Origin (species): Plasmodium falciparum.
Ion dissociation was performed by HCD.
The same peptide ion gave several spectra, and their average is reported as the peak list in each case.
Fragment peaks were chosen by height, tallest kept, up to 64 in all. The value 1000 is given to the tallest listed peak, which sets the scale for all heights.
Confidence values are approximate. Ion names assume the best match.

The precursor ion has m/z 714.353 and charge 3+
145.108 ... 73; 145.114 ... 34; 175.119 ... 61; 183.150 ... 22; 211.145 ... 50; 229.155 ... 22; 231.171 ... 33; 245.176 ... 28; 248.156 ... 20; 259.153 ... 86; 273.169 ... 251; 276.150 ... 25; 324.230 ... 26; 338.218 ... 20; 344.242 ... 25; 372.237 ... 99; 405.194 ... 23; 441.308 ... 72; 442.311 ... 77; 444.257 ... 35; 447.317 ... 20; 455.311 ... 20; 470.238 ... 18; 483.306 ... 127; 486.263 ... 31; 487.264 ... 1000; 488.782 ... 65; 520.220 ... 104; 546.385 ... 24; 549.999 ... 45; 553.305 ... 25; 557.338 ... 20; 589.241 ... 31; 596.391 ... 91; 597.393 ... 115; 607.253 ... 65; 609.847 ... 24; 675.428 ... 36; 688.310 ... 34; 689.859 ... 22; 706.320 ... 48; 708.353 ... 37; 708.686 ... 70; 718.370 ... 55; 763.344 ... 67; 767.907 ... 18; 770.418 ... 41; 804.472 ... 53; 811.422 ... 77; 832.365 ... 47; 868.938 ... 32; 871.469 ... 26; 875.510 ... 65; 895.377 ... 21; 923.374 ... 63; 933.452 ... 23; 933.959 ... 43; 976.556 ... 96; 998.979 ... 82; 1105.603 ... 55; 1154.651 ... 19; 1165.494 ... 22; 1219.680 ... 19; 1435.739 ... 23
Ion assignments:
y_1 175.119
y_2 447.317
y_3 546.385
y_4 675.428
y_4^2+ 338.218
y_5 804.472
y_6 875.510
y_7 976.556
y_7^2+ 488.782
y_8 1105.603
y_8^2+ 553.305
y_9^2+ 609.847
y_10^2+ 689.859
y_11 1435.739
y_11^2+ 718.370
y_12^2+ 767.907
y_13^2+ 811.422
y_14^2+ 868.938
y_15^2+ 933.452
b_1 276.150
b_2 405.194
b_3 520.220
b_4 607.253
b_5 706.320
b_6 763.344
b_7 923.374
b_9 1165.494
b_4-H2O 589.241
b_5-H2O 688.310
a_1 248.156
a_7 895.377
precursor-H2O^3+ 708.353
precursor-NH3^3+ 708.686
tag ion 145.108
y_15^2+ M+1 933.959
Candidate: (itraq4)-MEDSVGC(cam)LETAEEVK(itraq4)R, probability 99%
Mods: an iTRAQ 4-plex tag on the N-terminus, carbamidomethylation on C7 and an iTRAQ 4-plex tag on K15
Formula: C82[13C]6H149N23[15N]2O32S2
Matched intensity: 38%
Bonds covered: 15 of 15